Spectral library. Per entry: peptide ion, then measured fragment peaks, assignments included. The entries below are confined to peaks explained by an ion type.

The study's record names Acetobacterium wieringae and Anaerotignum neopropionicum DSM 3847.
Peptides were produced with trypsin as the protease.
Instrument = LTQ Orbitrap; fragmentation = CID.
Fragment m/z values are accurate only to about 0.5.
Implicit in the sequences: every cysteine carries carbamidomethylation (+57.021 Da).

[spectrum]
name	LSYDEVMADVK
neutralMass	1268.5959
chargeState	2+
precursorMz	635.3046
productMz: 201.12 | rel_int: 0.08 | assignment: b_2
productMz: 246.18 | rel_int: 0.12 | assignment: y_2
productMz: 346.08 | rel_int: 0.07 | assignment: b_3-H2O
productMz: 361.36 | rel_int: 0.17 | assignment: y_3
productMz: 432.36 | rel_int: 0.26 | assignment: y_4
productMz: 479.11 | rel_int: 0.08 | assignment: b_4
productMz: 535.31 | rel_int: 0.36 | assignment: y_9++
productMz: 563.37 | rel_int: 0.46 | assignment: y_5
productMz: 578.73 | rel_int: 0.04 | assignment: y_10++
productMz: 608.25 | rel_int: 0.10 | assignment: b_5
productMz: 626.28 | rel_int: 0.30 | assignment: prec-H2O++
productMz: 662.58 | rel_int: 0.27 | assignment: y_6
productMz: 689.30 | rel_int: 0.13 | assignment: b_6-H2O
productMz: 791.61 | rel_int: 0.42 | assignment: y_7
productMz: 838.31 | rel_int: 0.17 | assignment: b_7
productMz: 891.45 | rel_int: 0.04 | assignment: b_8-H2O
productMz: 906.34 | rel_int: 0.55 | assignment: y_8
productMz: 1006.26 | rel_int: 0.08 | assignment: b_9-H2O
productMz: 1024.20 | rel_int: 0.34 | assignment: b_9
productMz: 1069.48 | rel_int: 1.00 | assignment: y_9
productMz: 1123.41 | rel_int: 0.10 | assignment: b_10
productMz: 1156.51 | rel_int: 0.18 | assignment: y_10
Estimated confidence: 99%

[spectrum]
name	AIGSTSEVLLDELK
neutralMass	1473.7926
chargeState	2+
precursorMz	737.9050
productMz: 504.33 | rel_int: 0.63 | assignment: y_4
productMz: 617.61 | rel_int: 0.45 | assignment: y_11++ or y_5
productMz: 646.12 | rel_int: 0.31 | assignment: b_7 or y_12++
productMz: 712.42 | rel_int: 0.17 | assignment: y_6-H2O
productMz: 728.72 | rel_int: 0.46 | assignment: prec-H2O++
productMz: 730.57 | rel_int: 0.23 | assignment: y_6
productMz: 829.38 | rel_int: 0.47 | assignment: y_7
productMz: 840.46 | rel_int: 0.15 | assignment: b_9-H2O
productMz: 858.49 | rel_int: 0.32 | assignment: b_9
productMz: 953.62 | rel_int: 0.16 | assignment: b_10-H2O
productMz: 958.43 | rel_int: 0.36 | assignment: y_8
productMz: 971.39 | rel_int: 0.51 | assignment: b_10
productMz: 1045.69 | rel_int: 0.57 | assignment: y_9
productMz: 1086.45 | rel_int: 0.23 | assignment: b_11
productMz: 1146.55 | rel_int: 0.57 | assignment: y_10
productMz: 1197.65 | rel_int: 0.17 | assignment: b_12-H2O
productMz: 1290.72 | rel_int: 1.00 | assignment: y_12
Estimated confidence: 99%